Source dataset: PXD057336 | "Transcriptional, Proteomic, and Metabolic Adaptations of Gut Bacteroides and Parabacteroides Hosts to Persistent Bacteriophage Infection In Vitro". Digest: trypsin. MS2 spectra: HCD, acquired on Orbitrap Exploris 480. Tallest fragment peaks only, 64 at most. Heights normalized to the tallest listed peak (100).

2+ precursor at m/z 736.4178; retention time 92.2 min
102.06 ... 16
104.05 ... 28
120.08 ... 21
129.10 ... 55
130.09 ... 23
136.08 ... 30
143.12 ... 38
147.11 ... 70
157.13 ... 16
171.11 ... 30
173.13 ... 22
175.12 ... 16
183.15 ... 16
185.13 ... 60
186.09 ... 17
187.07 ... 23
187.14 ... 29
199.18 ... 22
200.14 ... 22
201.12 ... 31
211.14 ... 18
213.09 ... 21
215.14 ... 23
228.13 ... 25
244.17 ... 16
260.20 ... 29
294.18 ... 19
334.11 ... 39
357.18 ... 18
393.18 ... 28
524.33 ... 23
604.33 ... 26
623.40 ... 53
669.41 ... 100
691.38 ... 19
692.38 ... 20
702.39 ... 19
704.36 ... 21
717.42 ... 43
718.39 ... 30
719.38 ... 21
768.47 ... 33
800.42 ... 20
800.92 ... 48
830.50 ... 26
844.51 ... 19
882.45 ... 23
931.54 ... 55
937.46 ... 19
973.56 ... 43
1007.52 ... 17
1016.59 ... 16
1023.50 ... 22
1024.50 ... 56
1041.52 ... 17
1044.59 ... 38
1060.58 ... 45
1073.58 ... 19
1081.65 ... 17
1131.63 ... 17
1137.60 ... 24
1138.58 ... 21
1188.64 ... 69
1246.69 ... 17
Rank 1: IAVGAEYVPNLLGR (prob. 99%)
Molecular formula: C67H110N18O19; Precursor mass error: +1.1 ppm; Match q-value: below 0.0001; Precursor neutral mass: 1470.821 Da; Order taken from the database: I1-A2, G4-A5, P9-G13
Identified fragments: 175.12 = y1; 669.41 = y6; 768.47 = y7; 931.54 = y8; 1060.58 = y9; 1188.64 = y11; 185.13 = b2; 704.36 = b7; 157.13 = a2; 228.13 = AVG internal; 357.18 = VGAE internal; 102.06 = E immonium; 136.08 = Y immonium